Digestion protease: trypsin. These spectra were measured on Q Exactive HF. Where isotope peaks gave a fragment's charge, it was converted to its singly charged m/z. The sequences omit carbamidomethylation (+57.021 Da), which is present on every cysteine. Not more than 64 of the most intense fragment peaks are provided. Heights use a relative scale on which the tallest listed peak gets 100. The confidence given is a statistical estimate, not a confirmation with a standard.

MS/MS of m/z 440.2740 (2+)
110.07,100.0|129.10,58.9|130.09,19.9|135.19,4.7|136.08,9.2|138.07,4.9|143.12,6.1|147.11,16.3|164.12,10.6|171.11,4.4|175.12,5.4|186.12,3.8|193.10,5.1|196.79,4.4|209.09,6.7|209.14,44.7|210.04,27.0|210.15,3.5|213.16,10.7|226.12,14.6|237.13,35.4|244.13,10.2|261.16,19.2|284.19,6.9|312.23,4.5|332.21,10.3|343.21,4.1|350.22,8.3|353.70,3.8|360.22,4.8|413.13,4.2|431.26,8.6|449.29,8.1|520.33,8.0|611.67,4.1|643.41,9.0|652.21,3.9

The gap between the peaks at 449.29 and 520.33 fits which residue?
The difference is 71.04, which corresponds to alanine (A), residue mass 71.04.

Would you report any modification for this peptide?
None.

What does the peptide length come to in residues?
A total of 8 residues.

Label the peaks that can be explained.
y1 (147.11); y2 (261.16); y3 (360.22); y4 (431.26); y6 (643.41); b2 (237.13); b3 (350.22); b4 (449.29); b5 (520.33); y1-18 (129.10); y1-17 (130.09); y2-17 (244.13); b3-18 (332.21); a2 (209.14); internal VA-28 (143.12); internal VA (171.11); internal VI (213.16); internal IVA (284.19); internal VIV (312.23); H immonium (110.07); a2 13C (210.15)

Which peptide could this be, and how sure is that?
HVIVAVNK
Confidence: 99%
Alternatives: none in contention

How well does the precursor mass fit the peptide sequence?
The calculated m/z is 440.2742, so the error is -0.4 ppm.